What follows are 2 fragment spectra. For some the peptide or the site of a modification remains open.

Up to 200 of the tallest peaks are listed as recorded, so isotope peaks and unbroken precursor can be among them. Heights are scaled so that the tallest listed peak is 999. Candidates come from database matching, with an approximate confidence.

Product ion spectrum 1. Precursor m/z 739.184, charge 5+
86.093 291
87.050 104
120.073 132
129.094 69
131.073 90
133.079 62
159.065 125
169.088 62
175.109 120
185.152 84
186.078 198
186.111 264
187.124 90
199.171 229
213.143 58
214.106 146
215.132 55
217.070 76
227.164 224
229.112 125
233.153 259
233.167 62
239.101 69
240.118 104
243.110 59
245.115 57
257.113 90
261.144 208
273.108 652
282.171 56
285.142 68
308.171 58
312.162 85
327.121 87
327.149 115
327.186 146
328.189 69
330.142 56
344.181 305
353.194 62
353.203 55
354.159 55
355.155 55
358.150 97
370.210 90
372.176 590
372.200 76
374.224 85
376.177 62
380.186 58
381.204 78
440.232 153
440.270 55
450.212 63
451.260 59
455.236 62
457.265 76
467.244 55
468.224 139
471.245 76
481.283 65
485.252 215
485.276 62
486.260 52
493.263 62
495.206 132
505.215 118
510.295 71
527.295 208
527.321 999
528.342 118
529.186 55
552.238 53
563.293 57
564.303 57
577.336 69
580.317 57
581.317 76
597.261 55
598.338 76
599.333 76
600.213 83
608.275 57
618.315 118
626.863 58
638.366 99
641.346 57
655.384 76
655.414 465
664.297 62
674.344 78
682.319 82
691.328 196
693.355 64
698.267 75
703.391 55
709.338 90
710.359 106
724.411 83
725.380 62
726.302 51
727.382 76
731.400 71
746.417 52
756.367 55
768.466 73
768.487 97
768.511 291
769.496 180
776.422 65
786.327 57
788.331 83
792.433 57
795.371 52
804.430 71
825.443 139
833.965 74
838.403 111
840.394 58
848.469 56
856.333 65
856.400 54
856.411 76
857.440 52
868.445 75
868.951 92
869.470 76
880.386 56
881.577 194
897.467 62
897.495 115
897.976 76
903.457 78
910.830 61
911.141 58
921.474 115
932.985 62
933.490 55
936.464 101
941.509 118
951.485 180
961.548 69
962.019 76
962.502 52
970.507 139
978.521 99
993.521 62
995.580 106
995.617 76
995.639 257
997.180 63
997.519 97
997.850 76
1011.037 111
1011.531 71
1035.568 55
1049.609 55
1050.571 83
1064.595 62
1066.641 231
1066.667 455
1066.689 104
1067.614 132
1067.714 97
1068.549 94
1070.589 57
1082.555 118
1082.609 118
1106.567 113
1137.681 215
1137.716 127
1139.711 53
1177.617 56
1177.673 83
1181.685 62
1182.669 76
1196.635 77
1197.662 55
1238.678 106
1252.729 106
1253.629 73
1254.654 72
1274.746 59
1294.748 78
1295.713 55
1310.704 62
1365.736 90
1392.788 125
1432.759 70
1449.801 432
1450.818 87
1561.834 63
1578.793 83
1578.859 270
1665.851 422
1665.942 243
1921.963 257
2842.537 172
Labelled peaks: 86.093: immonium L/I, 245.115: a3, 273.108: b3, 355.155: b4-NH3, 370.210: internal-AANI, 372.200: b4, 467.244: b5-H2O, 468.224: b5-NH3, 471.245: internal-IDEI, 485.276: b5, 510.295: y5-NH3, 527.321: y5, 552.238: internal-DEIH[Carbamidomethyl], 581.317: b6-NH3, 598.338: b6, 626.863: y12++, 655.414: y6, 727.382: b7-H2O, 768.511: y7, 848.469: y17-H2O++, 857.440: y17++, 881.577: y8, 921.474: y19++, 995.639: y9, 1049.609: y10-NH3, 1066.667: y10, 1082.555: y23-H2O++, 1137.716: y11, 1197.662: b11-H2O, 1252.729: y12, 1295.713: y26++, 1365.736: y13-H2O
Best candidate: SANVILFIDEIH[Carbamidomethyl]TIVGAGASEGGMDAANILKPALAR - speculative; SANVILFIDEIHTIVGAGASE[Carbamidomethyl]GGMDAANILKPALAR - speculative

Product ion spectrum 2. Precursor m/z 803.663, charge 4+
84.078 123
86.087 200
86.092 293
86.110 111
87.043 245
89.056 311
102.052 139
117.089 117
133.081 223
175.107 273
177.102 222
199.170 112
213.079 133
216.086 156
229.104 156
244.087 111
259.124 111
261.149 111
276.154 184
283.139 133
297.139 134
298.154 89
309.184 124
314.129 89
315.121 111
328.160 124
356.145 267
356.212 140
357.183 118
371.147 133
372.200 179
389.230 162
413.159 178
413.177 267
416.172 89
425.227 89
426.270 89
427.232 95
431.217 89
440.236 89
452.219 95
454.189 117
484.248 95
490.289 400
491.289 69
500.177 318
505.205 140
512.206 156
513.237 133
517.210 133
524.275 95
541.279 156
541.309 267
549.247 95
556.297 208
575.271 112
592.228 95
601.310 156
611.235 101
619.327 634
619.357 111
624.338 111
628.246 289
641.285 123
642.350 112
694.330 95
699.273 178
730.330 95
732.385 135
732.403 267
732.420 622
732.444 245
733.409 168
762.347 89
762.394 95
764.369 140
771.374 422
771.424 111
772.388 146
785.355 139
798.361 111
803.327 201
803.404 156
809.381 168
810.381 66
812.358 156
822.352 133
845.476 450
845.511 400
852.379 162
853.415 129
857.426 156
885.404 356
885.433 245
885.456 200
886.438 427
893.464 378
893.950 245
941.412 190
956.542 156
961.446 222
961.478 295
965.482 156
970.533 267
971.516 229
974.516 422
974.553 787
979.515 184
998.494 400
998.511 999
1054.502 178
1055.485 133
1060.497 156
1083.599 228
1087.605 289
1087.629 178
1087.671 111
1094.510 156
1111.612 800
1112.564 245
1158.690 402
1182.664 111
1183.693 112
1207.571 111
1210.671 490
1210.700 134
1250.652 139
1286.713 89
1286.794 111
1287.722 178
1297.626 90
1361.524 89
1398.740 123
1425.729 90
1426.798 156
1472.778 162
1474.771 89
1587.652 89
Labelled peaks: 102.052: immonium E, 276.154: y2, 314.129: internal-PDT, 356.212: internal-LEI, 371.147: internal-PDTG, 416.172: internal-TGEQ, 426.270: b4, 490.289: y4, 491.289: y4 M+1, 524.275: b5-NH3, 541.309: b5, 556.297: b10++, 601.310: y5-H2O, 619.327: y5, 624.338: b6-H2O, 628.246: internal-PDTGEQ, 642.350: b6, 732.420: y6, 771.374: b7, 772.388: b7 M+1, 845.511: y7, 885.433: b8, 886.438: b8 M+1, 893.464: y16++, 956.542: y8-H2O, 970.533: a9, 974.553: y8, 998.511: b9, 1083.599: a10, 1087.629: y9, 1111.612: b10, 1158.690: y10, 1182.664: a11, 1210.671: b11, 1286.713: y11, 1287.722: b24-H2O++, 1398.740: y12-NH3, 1425.729: b13, 1472.778: y13
Best candidate: RLGVDTENLLVSQPDTGEQALEILETITR isolated at M+1 - fair; RLGVDTENLLVSQPDTGEQ[Deamidated]ALEILETITR - speculative

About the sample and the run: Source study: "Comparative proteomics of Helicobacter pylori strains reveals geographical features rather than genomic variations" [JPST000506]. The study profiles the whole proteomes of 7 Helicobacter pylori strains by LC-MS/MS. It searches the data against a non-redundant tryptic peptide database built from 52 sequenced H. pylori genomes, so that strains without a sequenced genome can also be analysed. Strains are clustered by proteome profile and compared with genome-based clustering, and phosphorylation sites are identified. Proteins were proteolysed with trypsin.